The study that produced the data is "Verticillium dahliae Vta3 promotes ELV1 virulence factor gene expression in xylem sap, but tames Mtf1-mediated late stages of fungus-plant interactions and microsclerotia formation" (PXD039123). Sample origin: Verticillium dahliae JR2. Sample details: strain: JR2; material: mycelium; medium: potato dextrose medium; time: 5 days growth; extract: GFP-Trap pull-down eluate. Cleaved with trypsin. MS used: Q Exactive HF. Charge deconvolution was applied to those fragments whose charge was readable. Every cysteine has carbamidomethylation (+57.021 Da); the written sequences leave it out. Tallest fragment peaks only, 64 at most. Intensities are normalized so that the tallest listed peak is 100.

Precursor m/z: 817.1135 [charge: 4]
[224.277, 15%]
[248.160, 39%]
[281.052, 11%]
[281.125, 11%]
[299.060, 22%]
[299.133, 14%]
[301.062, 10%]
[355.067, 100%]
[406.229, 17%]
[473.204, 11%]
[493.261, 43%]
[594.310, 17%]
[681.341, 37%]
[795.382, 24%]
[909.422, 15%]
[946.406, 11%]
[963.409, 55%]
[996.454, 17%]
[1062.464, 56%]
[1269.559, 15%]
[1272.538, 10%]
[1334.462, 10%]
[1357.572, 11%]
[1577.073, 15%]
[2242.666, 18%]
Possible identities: {"KGGDFAENSGVQAGSTAGSTSSGTDSNNSTSSATK": 0.90}
Molecular formula: C127H205N41O60
Monoisotopic mass: 3264.4250 Da
Precursor error: -0.0 ppm
Share of listed intensity explained: 50%
Protein match: Uncharacterized protein (BJF96_g9217, A0AA44WB42)
Protein positions: 37-71
Precursor neutral mass: 3264.425 Da
Stretches of unproven order: K1-G10, V11-S22, G23-D25, S32-A33, T34-K35
Fragment ions:
- b10, 963.409
- y5, 493.261
- y2, 248.160
- y7, 681.341
- y8, 795.382
- y10, 996.454
- y4, 406.229
- y6, 594.310
- y9, 909.422
- y13, 1269.559
- b10-H2O(2+), 473.204
- y28-NH3(2+), 1272.538